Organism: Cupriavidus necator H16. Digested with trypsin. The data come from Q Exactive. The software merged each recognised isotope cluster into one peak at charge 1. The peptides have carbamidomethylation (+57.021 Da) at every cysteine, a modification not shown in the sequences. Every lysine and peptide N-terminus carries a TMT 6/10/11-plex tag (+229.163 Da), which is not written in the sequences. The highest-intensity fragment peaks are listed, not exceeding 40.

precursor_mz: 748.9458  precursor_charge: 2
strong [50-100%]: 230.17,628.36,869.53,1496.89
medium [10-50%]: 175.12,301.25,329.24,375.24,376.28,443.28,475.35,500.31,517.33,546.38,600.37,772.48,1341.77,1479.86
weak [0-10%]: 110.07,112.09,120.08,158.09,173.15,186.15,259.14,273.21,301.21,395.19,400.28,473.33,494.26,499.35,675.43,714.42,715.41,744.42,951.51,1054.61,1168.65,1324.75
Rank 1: VNGQPPEAVK
Est. probability: 99%
PTMs: only the fixed ones
Mass error: +0.4 ppm
Bond coverage: 9 of 9
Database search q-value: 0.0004
Source protein: Transcription termination factor Rho (rho, A0AAE5ZEC5)
Protein positions: 119-128
Protein's organism: Cupriavidus necator
Precursor neutral mass: 1495.877 Da
Interpreted peaks: prec 1496.89; y6 869.53; cleaved tag 230.17; b4 628.36; y1 376.28; a4 600.37; b1 329.24; y5 772.48; y3 546.38; a1 301.25; b3 500.31; b2 443.28; y2 475.35; y9 1168.65; internal PPEA 395.19; internal PPEAV 494.26; b7 951.51; y8 1054.61; y4 675.43